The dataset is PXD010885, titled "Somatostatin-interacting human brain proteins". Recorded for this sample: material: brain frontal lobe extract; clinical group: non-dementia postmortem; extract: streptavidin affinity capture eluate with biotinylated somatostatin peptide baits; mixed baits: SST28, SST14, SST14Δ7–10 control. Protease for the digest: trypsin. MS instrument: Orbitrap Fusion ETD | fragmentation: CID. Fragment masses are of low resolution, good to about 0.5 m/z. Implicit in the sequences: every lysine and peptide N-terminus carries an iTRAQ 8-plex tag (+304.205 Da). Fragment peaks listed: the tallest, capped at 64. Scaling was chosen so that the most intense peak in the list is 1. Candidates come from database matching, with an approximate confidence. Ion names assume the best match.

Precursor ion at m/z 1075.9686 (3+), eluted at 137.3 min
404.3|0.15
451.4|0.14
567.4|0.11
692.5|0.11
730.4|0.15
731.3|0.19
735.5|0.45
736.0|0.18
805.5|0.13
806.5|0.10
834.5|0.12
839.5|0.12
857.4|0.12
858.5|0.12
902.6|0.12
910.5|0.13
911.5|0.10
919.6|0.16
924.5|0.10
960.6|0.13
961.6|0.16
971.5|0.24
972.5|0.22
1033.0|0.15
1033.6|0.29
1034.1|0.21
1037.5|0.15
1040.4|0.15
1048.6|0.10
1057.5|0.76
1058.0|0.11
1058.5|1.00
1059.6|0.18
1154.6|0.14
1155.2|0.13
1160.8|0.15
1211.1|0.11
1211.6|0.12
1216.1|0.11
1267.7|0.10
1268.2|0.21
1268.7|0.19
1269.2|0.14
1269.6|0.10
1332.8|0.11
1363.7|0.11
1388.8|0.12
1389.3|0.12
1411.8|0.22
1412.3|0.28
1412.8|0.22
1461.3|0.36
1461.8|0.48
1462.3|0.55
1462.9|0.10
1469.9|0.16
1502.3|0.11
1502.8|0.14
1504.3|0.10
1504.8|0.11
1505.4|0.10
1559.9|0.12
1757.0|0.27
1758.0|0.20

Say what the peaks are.
451.4 y1 +K, 692.5 y3 +LQ, 805.5 y4 +L, 1160.8 y7 +LEI, 1332.8 y9 +GD, 1461.8 y10 +E, 1757.0 y13 +PTP, 1412.3 y19^2, 404.3 b1 +V, 567.4 b2 +Y, 924.5 b5 +VEE, 1037.5 b6 +L, 1469.9 b7 +K, 735.5 b7^2, 834.5 b9^2 +PT, 1033.6 b13^2, 1154.6 b15^2 +LE, 1211.6 b16^2 +I, 1268.2 b17^2 +L, 1758.0 y13 M+1

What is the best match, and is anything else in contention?
VYVEELKPTPEGDLEILLQK (confidence 99%)

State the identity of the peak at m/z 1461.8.
m/z: 1461.8 | Ion: y10 | Description: the last 10 residues (EGDLEILLQK), charge 1+

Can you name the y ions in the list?
y1, y3, y4, y7, y9, y10, y13 and y19.